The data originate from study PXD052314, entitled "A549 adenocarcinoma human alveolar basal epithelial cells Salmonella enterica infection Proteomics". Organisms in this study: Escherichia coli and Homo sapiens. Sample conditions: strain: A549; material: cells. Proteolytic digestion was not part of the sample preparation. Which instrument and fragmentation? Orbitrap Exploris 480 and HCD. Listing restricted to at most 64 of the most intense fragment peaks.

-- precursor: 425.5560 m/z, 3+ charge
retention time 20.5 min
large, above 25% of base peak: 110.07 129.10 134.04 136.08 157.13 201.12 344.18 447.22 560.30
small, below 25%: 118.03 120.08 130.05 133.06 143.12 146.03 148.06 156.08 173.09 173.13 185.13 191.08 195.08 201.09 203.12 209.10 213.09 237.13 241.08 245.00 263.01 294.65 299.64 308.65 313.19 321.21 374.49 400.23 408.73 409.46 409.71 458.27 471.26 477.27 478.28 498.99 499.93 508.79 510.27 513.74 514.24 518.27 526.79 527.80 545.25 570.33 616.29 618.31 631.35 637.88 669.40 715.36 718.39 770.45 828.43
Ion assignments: {"y1 +D": 134.04, "y4 +KNA": 447.22, "y5 +I": 560.30, "b1 +(ac)-C": 146.03, "b4 +DRK": 545.25, "b5 +A": 616.29, "b5++": 308.65, "b6 +V": 715.36, "b7 +I": 828.43, "b5-H2O++": 299.64, "b9-H2O++": 526.79, "a1": 118.03}
First choice: (ac)-CDRKAVIKNAD 99%
Modified residues: acetylation on the N-terminus
Formula: C52H91N17O18S
Calculated mass: 1273.6449 Da
Intensity explained: 18%
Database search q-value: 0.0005
Protein: Dynein light chain 1, cytoplasmic (DYNLL1, P63167)
Organism: Homo sapiens
Precursor neutral mass: 1273.646 Da
Residues whose order the peaks leave open: D2-K4, K8-A10